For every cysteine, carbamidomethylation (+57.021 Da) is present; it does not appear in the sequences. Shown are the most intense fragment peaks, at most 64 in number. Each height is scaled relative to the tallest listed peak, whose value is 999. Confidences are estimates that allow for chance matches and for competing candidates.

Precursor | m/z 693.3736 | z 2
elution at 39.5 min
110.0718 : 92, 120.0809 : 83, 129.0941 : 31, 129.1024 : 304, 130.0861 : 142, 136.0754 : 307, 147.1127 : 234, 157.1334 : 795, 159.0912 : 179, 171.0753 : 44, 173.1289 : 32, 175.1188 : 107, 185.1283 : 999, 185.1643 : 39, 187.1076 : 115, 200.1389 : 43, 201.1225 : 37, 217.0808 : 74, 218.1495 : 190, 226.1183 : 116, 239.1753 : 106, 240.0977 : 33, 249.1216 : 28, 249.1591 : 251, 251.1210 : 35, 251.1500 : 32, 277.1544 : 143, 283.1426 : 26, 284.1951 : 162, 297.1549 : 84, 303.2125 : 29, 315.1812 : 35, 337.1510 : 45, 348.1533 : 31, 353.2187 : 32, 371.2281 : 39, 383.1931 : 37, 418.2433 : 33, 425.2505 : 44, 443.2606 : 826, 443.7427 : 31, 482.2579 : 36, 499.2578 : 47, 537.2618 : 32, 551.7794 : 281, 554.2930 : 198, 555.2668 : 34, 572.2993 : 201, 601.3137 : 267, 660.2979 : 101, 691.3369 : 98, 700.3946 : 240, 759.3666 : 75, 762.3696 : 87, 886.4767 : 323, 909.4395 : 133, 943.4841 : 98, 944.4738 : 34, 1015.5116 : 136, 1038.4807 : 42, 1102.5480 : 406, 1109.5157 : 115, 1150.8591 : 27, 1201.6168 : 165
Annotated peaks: 147.11 is y1 +K | 218.15 is y2 +A | 443.26 is y4 +PQ | 572.30 is y5 +E | 700.39 is y6 +K | 886.48 is y7 +W | 443.74 is y7++ | 1015.51 is y8 +E | 1102.55 is y9 +S | 551.78 is y9++ | 1201.62 is y10 +V | 601.31 is y10++ | 185.13 is b2 +AL | 284.20 is b3 +V | 371.23 is b4 +S | 943.48 is b8 | 129.10 is y1-H2O | 130.09 is y1-NH3 | 200.14 is y2-H2O | 201.12 is y2-NH3 | 425.25 is y4-H2O | 554.29 is y5-H2O | 499.26 is y8-H2O++ | 353.22 is b4-H2O | 482.26 is b5-H2O | 157.13 is a2 | 187.11 is int. VS | 217.08 is int. SE | 226.12 is int. PQ | 297.15 is int. PQA | 315.18 is int. WK | 159.09 is Imm-W
Likeliest peptide: ALVSEWKEPQAK (99%)
Mods: none
Formula: C63H100N16O19
Monoisotopic mass: 1384.7351 Da
Intensity explained: 75%
Bonds covered: 9 of 11
Protein: DNA damage-binding protein 1 (DDB1, Q16531)
Taxon: Homo sapiens
Observed mass: 1384.733 Da

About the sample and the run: Source species: Homo sapiens. Experimental condition: material: tumor tissue; clinical group: papillary craniopharyngioma. Enzymatic digestion was performed using trypsin. Fragmentation: HCD; instrument: Q Exactive Plus.